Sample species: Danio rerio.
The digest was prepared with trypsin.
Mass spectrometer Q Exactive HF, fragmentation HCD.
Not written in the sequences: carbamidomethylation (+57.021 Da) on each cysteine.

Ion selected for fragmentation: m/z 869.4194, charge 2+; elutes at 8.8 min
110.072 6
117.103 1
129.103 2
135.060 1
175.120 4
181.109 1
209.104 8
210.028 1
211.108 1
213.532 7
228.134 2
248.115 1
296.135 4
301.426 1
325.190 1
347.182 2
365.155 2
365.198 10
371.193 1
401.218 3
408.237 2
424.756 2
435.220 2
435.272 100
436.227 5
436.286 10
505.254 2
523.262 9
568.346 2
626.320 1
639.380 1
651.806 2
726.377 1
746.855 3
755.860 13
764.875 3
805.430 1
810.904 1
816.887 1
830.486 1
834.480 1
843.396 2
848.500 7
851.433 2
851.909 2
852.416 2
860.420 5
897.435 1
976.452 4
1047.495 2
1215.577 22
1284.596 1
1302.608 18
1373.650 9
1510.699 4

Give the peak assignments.
y(1) at 175.120 | y(3) at 401.218 | y(8) at 976.452 | y(9) at 1047.495 | y(11) at 1215.577 | y(12) at 1302.608 | y(12)(2+) at 651.806 | y(13) at 1373.650 | y(14) at 1510.699 | y(14)(2+) at 755.860 | b(2) at 228.134 | b(3) at 365.198 | b(4) at 436.227 | b(5) at 523.262 | y(12)-H2O at 1284.596 | y(14)-H2O(2+) at 746.855 | b(2)-NH3 at 211.108 | b(3)-H2O at 347.182 | b(5)-H2O at 505.254 | a(4) at 408.237 | parent-H2O(2+) at 860.420 | internal-HA-CO at 181.109 | internal-HA at 209.104 | internal-HAS at 296.135 | Imm-H at 110.072

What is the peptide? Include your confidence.
VQHASPAASYSHTPER [99%]

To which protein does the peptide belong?
Intestinal-type alkaline phosphatase isoform X1 (alpi.2, A0AC58IF05), residues 182 to 197.

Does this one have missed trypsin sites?
No missed sites.